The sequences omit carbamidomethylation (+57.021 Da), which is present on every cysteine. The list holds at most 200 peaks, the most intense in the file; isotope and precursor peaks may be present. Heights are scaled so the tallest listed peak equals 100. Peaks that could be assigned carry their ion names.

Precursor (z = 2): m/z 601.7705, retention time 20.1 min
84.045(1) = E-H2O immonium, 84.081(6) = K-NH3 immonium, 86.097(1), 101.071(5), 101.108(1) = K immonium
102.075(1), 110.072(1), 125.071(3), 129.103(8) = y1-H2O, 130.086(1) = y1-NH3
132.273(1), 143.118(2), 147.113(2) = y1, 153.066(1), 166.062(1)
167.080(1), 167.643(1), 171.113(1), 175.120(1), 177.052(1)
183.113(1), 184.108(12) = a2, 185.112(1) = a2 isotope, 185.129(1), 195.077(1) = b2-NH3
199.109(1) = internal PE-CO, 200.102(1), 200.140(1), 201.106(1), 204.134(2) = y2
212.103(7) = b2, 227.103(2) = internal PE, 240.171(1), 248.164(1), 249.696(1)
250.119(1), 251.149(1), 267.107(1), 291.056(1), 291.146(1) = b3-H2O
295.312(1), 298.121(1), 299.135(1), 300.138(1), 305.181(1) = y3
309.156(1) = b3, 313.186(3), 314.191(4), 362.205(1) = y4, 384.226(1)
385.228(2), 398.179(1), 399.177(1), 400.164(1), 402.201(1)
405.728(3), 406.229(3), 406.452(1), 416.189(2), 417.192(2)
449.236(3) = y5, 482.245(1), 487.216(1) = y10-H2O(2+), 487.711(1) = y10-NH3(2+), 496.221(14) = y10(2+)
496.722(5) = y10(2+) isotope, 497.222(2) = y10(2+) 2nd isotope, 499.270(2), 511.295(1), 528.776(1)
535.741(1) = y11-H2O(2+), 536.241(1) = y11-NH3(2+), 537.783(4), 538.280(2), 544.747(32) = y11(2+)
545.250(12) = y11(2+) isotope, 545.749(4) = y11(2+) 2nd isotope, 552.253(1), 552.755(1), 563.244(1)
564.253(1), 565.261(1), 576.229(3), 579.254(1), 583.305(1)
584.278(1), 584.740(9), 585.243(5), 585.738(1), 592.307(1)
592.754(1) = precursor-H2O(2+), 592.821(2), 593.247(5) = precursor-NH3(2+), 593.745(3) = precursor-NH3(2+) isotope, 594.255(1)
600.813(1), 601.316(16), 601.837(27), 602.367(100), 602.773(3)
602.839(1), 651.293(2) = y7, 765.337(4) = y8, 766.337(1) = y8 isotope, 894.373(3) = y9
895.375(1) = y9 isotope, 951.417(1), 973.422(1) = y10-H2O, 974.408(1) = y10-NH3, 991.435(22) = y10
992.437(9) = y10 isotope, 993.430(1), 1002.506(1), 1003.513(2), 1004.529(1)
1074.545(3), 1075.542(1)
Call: NPPENSDSGTGK - 99%
Modifications: none
Chemical formula: C47H75N15O22
Precursor mass error: +4.4 ppm
Share of listed intensity explained: 42%
Bond coverage: 10 of 11
Organism: Homo sapiens
Measured neutral mass: 1201.526 Da
Order not fixed by the main ion series: S6-D7

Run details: Sample species: Homo sapiens. The sample: material: glioblastoma cell line cells. For these spectra the fragmentation method was HCD.